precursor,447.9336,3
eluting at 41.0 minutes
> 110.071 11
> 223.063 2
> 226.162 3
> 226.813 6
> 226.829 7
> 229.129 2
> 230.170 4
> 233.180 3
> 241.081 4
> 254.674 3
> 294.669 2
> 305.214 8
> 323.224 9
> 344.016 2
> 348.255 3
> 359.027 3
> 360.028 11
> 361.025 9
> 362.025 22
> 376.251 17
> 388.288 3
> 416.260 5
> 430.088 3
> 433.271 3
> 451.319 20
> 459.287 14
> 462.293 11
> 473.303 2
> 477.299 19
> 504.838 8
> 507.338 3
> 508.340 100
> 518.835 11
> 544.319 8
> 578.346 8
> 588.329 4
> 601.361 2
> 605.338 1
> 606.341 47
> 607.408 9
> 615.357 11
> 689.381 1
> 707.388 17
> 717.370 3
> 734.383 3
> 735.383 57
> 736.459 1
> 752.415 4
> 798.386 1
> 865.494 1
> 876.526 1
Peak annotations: 226.162 (y1++), 254.674 (y2++), 305.214 (whole tag), 348.255 (a1), 376.251 (b1), 451.319 (y1), 459.287 (b2-H2O), 477.299 (b2), 508.340 (y2), 578.346 (a3), 588.329 (b3-H2O), 606.341 (b3), 607.408 (y3), 707.388 (a4), 717.370 (b4-H2O), 735.383 (b4), 865.494 (y5)
Likeliest peptide: [TMTpro]-ATEEVGK[TMTpro]
ID confidence: confident
Formula: C46[13C]14H102N10[15N]4O19 | Explained intensity: 65% | Backbone bonds with an ion: 6 of 6 | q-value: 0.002 | Protein's organism: Bdellovibrio bacteriovorus | Precursor neutral mass: 1340.779 Da

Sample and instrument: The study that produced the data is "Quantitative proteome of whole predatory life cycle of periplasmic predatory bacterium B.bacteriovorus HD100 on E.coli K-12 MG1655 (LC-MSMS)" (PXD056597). The material is from Bdellovibrio bacteriovorus HD100. Recorded for this sample: strain: HD100 and K-12 MG1655; material: cell pellet; genotype: wild type; medium: Ca/HEPES buffer. Proteins were digested with trypsin. Acquisition instrument: Orbitrap Fusion Lumos.